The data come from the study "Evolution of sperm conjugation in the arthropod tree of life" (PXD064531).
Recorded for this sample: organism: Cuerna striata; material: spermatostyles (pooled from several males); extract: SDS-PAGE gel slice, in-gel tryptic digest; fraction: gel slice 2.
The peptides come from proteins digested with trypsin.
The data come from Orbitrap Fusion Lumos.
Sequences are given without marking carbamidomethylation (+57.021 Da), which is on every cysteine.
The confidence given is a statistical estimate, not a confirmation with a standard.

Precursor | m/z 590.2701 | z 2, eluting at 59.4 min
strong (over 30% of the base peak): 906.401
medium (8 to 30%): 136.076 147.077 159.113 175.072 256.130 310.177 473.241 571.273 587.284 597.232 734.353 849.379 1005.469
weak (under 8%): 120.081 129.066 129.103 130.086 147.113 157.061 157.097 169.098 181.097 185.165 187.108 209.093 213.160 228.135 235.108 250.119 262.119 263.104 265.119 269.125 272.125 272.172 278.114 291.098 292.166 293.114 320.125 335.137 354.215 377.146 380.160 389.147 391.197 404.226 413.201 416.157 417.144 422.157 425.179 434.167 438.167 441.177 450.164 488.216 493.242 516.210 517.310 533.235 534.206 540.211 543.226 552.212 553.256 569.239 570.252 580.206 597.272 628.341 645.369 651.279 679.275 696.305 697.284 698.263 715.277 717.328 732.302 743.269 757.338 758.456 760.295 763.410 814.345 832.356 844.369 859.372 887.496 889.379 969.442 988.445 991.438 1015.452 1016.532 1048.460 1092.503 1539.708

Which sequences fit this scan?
{"SSVGDFNYYK": "confident, 99%"}

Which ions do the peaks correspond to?
y7 (906.401), y5 (734.353), y8 (1005.469), a2 (147.077), b2 (175.072), y2 (310.177), y6 (849.379), y3 (473.241), b3-H2O (256.130), int(SV-CO) (159.113), y4 (587.284), immonium Y (136.076), int(GDFN) (434.167), int(FN) (262.119), y1 (147.113), immonium F (120.081), y1-H2O (129.103), y7-NH3 (889.379), int(DFN) (377.146), b2-H2O (157.061), y4-NH3 (570.252), int(VGD) (272.125), int(NY) (278.114), int(GDF) (320.125), int(VG) (157.097), y1-NH3 (130.086), int(SV) (187.108), int(NY-CO) (250.119), int(NYY) (441.177), y9 (1092.503), int(DFNY) (540.211), y2-H2O (292.166), y5-NH3 (717.328), int(DF) (263.104), int(DF-CO) (235.108), y6-NH3 (832.356), y8-NH3 (988.445), int(SV-H2O) (169.098)